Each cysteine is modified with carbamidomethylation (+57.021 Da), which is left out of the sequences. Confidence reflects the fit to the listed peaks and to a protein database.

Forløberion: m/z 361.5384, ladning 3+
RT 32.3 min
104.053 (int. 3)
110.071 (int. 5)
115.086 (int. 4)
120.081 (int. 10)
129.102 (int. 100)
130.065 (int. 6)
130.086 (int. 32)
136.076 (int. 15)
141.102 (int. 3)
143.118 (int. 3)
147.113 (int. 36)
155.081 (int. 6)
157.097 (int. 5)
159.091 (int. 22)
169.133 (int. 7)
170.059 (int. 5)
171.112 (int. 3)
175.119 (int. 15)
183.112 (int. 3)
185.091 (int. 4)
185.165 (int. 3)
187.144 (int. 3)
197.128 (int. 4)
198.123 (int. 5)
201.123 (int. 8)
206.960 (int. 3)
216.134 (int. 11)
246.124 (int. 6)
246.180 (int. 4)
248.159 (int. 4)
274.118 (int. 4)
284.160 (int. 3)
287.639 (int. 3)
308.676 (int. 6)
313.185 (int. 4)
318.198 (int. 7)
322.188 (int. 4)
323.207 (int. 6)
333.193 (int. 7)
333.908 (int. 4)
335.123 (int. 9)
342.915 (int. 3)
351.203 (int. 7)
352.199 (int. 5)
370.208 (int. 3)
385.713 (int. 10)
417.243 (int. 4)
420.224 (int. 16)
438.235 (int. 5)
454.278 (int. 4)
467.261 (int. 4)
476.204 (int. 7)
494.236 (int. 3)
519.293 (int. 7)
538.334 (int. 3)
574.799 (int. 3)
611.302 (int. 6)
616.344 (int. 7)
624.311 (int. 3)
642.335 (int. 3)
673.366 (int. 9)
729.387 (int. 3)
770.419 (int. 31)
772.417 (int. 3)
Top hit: PSKPGPVSWK (0.99)
Formula: C51H79N13O13
Calculated monoisotopic mass: 1081.5920 Da
Mass error: +1.2 ppm
Cleavages seen: 8 of 9
Protein's organism: Homo sapiens
Interpreted peaks:
m/z 147.11: y1
m/z 333.19: y2
m/z 420.22: y3
m/z 519.29: y4
m/z 616.34: y5
m/z 308.68: y5 2+
m/z 673.37: y6
m/z 770.42: y7
m/z 385.71: y7 2+
m/z 185.09: b2
m/z 313.19: b3
m/z 157.10: b3 2+
m/z 467.26: b5
m/z 129.10: y1-H2O
m/z 130.09: y1-NH3
m/z 284.16: internal PVS
m/z 351.20: internal PGPV
m/z 370.21: internal SKPG
m/z 438.24: internal PGPVS
m/z 624.31: internal PGPVSW
m/z 159.09: W immonium

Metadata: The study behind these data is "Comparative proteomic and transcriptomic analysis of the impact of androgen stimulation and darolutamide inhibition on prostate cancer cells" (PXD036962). The sample material stems from Homo sapiens. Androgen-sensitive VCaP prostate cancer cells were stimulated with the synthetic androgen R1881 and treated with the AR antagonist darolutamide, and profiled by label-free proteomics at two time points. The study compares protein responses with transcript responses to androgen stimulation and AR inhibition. The protease here was trypsin. The spectra come from Q Exactive Plus, and fragmentation was by HCD.